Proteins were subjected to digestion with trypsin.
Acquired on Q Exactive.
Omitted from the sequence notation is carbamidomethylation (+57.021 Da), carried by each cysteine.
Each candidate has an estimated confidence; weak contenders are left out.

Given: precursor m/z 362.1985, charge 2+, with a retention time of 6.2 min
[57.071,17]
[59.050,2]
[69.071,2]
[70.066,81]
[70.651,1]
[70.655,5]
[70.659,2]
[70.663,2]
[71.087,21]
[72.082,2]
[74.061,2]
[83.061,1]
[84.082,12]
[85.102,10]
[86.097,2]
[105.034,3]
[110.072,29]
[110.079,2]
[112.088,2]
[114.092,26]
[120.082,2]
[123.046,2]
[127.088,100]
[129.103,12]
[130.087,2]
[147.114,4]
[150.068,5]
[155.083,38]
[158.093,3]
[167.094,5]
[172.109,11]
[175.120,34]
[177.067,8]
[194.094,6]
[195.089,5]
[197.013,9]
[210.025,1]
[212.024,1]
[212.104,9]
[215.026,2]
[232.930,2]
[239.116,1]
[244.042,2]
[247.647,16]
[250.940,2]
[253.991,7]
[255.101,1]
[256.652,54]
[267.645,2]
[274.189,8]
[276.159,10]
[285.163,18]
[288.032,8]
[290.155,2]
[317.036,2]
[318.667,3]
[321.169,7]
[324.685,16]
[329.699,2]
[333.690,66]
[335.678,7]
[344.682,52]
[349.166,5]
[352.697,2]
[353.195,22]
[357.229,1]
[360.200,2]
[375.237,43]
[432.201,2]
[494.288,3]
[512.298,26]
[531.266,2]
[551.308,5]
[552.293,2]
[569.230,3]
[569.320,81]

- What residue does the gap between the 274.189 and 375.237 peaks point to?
  The gap amounts to 101.048; the matching residue is threonine (T) at residue mass 101.048.

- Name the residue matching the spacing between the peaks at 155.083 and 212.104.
  The gap amounts to 57.021; the matching residue is glycine (G) at residue mass 57.021.

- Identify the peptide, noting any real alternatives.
  #1 GPGHTVR 0.99

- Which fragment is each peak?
  y1 +R (175.120), y2 +V (274.189), y3 +T (375.237), y4 +H (512.298), y4(2+) (256.652), y5 +G (569.320), y5(2+) (285.163), y6(2+) +P (333.690), b2 +GP (155.083), b3 +G (212.104), b4 +H (349.166), y1-NH3 (158.093), y3-H2O (357.229), y4-H2O (494.288), y4-H2O(2+) (247.647), y5-H2O (551.308), y5-NH3 (552.293), y5-H2O(2+) (276.159), y6-H2O(2+) (324.685), b3-H2O (194.094), b5-H2O (432.201), b6-H2O (531.266), a2 (127.088), a4 (321.169), parent-H2O(2+) (353.195), internal-GH-CO (167.094), internal-GH (195.089), internal-HT (239.116), Imm-P (70.066), Imm-V (72.082), Imm-T (74.061), Imm-H (110.072), Imm-R-NH3 (112.088)

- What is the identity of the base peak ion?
  m/z 127.088 represents a2, namely the first 2 residues (GP), charge 1+, minus CO.

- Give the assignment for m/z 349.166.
  m/z 349.166 is assigned as b4, that is, the first 4 residues (GPGH), charge 1+.